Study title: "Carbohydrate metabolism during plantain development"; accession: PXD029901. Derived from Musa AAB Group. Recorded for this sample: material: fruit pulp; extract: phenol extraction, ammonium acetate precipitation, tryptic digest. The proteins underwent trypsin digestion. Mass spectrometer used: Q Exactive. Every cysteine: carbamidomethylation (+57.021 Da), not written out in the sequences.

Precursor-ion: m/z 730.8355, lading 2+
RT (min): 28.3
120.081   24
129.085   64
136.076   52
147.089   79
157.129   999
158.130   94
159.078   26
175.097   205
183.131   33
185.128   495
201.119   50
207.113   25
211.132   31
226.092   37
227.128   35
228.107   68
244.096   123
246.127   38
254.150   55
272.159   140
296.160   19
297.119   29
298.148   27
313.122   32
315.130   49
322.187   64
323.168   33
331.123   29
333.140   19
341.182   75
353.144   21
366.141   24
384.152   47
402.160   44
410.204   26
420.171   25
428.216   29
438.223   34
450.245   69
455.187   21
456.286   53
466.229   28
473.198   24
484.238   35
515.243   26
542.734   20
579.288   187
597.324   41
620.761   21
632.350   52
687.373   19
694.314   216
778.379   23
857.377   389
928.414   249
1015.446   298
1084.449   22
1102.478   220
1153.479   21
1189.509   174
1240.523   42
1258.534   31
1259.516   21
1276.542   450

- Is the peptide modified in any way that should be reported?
  No.

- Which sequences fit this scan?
    AISSSSAYDEQFR (0.99)

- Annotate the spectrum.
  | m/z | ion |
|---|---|
| 120.081 | immonium F |
| 136.076 | immonium Y |
| 185.128 | b2 |
| 254.150 | b3-H2O |
| 272.159 | b3 |
| 322.187 | y2 |
| 333.140 | int SSSA |
| 341.182 | b4-H2O |
| 428.216 | b5-H2O |
| 450.245 | y3 |
| 515.243 | b6-H2O |
| 542.734 | y9-H2O++ |
| 579.288 | y4 |
| 694.314 | y5 |
| 857.377 | y6 |
| 928.414 | y7 |
| 1015.446 | y8 |
| 1102.478 | y9 |
| 1189.509 | y10 |
| 1258.534 | y11-H2O |
| 1259.516 | y11-NH3 |
| 1276.542 | y11 |

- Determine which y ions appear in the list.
  y2, y3, y4, y5, y6, y7, y8, y9, y10 and y11.

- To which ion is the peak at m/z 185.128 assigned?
  The ion observed at m/z 185.128 is b2. It represents the first 2 residues (AI), charge 1+.